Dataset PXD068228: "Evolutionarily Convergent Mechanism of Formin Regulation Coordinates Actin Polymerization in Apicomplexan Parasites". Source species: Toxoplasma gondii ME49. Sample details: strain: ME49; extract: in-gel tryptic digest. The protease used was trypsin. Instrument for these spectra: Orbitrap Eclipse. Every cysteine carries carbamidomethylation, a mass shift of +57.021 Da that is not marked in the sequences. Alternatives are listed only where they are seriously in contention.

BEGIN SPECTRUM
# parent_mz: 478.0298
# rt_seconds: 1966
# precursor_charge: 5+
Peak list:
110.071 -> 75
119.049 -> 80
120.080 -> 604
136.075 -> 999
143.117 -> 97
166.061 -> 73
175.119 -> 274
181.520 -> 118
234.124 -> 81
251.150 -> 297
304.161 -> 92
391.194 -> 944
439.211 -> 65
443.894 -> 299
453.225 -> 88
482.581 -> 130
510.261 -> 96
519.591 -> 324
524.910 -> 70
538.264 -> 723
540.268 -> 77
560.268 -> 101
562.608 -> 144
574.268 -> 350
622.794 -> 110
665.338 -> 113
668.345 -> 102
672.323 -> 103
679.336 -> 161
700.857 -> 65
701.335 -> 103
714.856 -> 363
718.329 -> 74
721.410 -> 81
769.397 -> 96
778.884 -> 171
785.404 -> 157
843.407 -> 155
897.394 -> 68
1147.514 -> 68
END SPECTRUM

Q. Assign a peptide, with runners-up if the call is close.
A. LHENSASDRHPLAQEYFSER, 99%

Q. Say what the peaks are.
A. 110.071 (H immonium), 120.080 (F immonium), 136.075 (Y immonium), 175.119 (y1), 251.150 (b2), 304.161 (y2), 391.194 (y3), 453.225 (b12^3), 519.591 (b14^3), 538.264 (y4), 562.608 (b15^3), 574.268 (b10^2), 622.794 (b11^2), 679.336 (b12^2), 701.335 (y5), 714.856 (b13^2), 778.884 (b14^2), 843.407 (b15^2), 1147.514 (b10)

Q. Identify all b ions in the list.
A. b2, b10, b11, b12, b13, b14 and b15.